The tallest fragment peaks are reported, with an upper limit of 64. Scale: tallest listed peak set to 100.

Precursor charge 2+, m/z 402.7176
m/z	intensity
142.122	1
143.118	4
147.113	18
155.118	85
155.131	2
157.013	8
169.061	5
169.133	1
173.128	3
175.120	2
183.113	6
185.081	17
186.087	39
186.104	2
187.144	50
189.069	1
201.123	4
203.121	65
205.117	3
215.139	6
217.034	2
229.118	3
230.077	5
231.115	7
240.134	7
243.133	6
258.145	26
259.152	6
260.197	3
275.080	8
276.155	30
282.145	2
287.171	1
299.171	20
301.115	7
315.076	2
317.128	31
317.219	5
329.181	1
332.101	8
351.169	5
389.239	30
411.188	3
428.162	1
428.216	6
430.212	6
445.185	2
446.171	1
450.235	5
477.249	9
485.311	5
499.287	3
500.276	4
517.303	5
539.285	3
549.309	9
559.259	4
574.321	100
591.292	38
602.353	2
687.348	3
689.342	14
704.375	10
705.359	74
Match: VMGQIEK (very high)
Modifications: none; Calculated mass: 803.4211 Da; Precursor error: -0.6 ppm; Matched intensity: 57%; Backbone bonds with an ion: 6 of 6; Residues the ladder does not order: none
Matched peaks: y1 at 147.113, internal GQ at 186.087, internal MG at 189.069, a2 at 203.121, internal IE-CO at 215.139, b2 at 231.115, internal IE at 243.133, y2-H2O at 258.145, y4++ at 259.152, y2 at 276.155, internal GQI at 299.171, internal MGQ at 317.128, y3 at 389.239, internal GQIE at 428.216, internal MGQI at 430.212, y4-H2O at 499.287, y4-NH3 at 500.276, y5 at 574.321, y6-H2O at 687.348, y6 at 705.359

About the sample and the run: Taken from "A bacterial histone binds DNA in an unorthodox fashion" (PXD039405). Sample details: organism: Bdellovibrio bacteriovorus; material: cells; extract: whole cell extract; method: Q Exactive, HCD, 120 min gradient. Enzyme: trypsin. Dissociation method: HCD.